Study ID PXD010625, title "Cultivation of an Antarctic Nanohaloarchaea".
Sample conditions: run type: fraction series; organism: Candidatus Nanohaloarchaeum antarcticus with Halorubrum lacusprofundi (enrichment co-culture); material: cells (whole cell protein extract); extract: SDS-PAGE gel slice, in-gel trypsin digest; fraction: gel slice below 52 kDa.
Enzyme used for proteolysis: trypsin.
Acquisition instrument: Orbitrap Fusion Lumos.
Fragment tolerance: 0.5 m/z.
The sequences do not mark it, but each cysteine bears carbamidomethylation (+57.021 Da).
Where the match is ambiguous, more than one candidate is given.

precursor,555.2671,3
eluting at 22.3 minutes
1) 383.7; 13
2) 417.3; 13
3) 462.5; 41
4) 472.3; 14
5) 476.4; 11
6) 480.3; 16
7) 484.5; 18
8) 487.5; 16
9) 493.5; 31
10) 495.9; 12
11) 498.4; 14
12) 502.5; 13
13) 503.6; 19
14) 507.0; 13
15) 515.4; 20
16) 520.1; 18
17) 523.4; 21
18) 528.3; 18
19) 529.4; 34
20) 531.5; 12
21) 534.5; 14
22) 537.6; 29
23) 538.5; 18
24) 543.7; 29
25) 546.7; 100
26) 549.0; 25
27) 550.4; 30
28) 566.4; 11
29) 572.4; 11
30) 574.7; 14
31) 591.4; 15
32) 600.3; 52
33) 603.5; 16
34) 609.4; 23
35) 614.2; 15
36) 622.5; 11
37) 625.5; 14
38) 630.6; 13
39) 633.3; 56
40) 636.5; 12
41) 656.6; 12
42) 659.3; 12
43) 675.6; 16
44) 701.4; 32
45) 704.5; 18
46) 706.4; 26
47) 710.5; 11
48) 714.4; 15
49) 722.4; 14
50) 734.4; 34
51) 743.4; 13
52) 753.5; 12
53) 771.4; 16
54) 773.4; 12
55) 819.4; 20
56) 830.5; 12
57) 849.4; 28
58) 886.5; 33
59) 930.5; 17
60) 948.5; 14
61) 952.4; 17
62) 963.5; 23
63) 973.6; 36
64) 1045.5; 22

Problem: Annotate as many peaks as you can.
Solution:
417.3 y3+
472.3 b4+
528.3 y4-H2O+
529.4 b5+
572.4 a6+
600.3 b6+
633.3 y5+
701.4 b7+
734.4 y6+
849.4 y7+
930.5 b9+
963.5 y8+

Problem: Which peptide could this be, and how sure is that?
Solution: RTVDGATNDTSEIER [0.99]

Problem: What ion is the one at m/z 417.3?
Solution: For m/z 417.3, the assignment is y3+: the last 3 residues (IER), charge 1+.

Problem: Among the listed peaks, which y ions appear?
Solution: y3, y5, y6, y7 and y8.

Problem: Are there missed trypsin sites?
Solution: The number of missed sites is 1: after R1.

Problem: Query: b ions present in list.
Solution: b4, b5, b6, b7 and b9.